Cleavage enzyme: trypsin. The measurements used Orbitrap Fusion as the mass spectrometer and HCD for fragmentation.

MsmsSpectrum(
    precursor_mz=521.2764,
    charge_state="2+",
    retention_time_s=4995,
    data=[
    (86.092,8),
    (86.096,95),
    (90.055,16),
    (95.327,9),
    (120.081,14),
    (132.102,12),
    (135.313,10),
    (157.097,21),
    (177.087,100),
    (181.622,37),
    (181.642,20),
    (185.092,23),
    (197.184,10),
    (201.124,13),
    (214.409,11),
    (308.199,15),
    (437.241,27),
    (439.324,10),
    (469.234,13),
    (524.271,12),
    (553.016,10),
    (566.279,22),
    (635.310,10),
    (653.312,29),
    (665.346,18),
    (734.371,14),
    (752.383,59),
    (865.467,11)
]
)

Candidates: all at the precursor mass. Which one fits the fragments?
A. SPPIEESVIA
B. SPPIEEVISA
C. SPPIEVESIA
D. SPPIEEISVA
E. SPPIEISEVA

Best fit: B
The b and y ion matches total 4 for A, 7 for B, 4 for C, 4 for D and 3 for E.

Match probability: 0.99
Peak annotations:
90.055,y1 +A
177.087,y2 +S
185.092,b2 +SP
524.271,b5 +PIE
653.312,b6 +E
752.383,b7 +V
865.467,b8 +I
635.310,b6-H2O
734.371,b7-H2O
157.097,a2
201.124,int(IS)
308.199,int(PPI)
437.241,int(PPIE)
566.279,int(PPIEE)
665.346,int(PPIEEV)
86.096,immonium L/I